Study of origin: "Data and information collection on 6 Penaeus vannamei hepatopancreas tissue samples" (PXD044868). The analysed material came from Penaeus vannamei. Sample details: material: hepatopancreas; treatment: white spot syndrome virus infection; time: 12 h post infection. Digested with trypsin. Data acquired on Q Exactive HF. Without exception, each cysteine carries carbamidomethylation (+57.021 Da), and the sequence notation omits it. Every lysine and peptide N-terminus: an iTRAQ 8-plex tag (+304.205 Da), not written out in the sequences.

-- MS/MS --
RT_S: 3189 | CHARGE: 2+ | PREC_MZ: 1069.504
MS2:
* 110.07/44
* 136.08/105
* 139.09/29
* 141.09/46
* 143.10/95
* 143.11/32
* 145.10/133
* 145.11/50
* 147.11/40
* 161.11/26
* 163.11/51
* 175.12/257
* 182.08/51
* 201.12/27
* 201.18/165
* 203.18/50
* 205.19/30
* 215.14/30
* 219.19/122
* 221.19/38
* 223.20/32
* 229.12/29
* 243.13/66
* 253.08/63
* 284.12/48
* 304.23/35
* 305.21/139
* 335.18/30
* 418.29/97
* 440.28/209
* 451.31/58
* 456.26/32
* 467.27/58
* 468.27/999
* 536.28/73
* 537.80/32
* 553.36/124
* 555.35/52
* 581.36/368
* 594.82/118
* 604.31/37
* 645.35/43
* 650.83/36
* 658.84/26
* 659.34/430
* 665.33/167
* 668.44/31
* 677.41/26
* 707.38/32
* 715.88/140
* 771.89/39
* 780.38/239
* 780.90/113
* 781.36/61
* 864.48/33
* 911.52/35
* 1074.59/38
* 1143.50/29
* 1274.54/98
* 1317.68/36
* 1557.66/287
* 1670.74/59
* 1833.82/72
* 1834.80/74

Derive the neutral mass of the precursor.
Take the m/z, subtract 1.00728, multiply what remains by 2, and you get 2136.993 Da.

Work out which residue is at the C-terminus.
The residue is arginine (R).

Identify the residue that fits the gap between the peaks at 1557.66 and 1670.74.
Gap 113.08: leucine or isoleucine (L/I), residue mass 113.08.

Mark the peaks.
m/z 468.27: b1+
m/z 581.36: b2+
m/z 1557.66: y13+
m/z 175.12: y1+
m/z 440.28: a1+
m/z 665.33: y5+
m/z 553.36: a2+
m/z 136.08: imm Y
m/z 1274.54: y10+
m/z 536.28: y4+
m/z 1670.74: y14+
m/z 284.12: internal-PAD
m/z 864.48: b5+
m/z 229.12: internal-EV
m/z 1143.50: y9+
m/z 201.12: internal-EV-CO

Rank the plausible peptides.
YIPADMTFDDEVFDR (high)

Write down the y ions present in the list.
y1, y4, y5, y9, y10, y13 and y14.